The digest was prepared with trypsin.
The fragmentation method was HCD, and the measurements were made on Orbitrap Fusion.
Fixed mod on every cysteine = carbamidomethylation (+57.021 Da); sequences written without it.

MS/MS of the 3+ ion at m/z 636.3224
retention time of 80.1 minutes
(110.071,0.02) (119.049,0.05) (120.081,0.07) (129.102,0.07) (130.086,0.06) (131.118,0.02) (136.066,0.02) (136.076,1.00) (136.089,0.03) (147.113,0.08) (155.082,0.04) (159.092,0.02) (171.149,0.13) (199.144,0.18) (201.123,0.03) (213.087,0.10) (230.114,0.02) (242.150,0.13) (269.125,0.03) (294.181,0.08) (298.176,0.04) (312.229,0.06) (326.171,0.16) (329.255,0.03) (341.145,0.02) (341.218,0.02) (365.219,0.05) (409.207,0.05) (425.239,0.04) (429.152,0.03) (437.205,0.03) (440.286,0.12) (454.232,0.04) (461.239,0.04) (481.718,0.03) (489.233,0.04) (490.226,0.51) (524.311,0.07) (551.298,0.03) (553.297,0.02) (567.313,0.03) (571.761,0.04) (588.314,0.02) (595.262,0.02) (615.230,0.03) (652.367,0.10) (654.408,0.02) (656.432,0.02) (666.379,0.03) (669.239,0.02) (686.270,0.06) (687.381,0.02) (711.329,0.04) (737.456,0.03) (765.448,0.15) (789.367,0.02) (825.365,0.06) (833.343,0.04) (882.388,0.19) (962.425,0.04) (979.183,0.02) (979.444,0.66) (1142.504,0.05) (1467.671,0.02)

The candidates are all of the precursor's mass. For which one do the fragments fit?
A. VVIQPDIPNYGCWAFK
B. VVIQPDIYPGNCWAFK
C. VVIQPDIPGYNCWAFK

VVIQPDIYPGNCWAFK, candidate B. b and y ions matched to peaks: 13 for A, 17 for B and 14 for C.

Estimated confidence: 99%
Assignments: y1 147.113; y2 294.181; y3 365.219; y4 551.298; y5 711.329; y6 825.365; y7 882.388; y8 979.444; y8^2 490.226; y9 1142.504; y9^2 571.761; y12 1467.671; b2 199.144; b3 312.229; b4 440.286; b6 652.367; b7 765.448; y1-H2O 129.102; y1-NH3 130.086; y8-NH3 962.425; y8-NH3^2 481.718; y13-H2O^2 789.367; a2 171.149; a7 737.456; internal-PG 155.082; internal-PD 213.087; internal-IQ 242.150; internal-PGN 269.125; internal-PDI 326.171; internal-QPD 341.145; internal-VIQ 341.218; internal-PGNC 429.152; internal-IQPD 454.232; internal-PDIY 489.233; internal-PGNCW 615.230; internal-PGNCWA 686.270; imm F 120.081; imm Y 136.076; imm W 159.092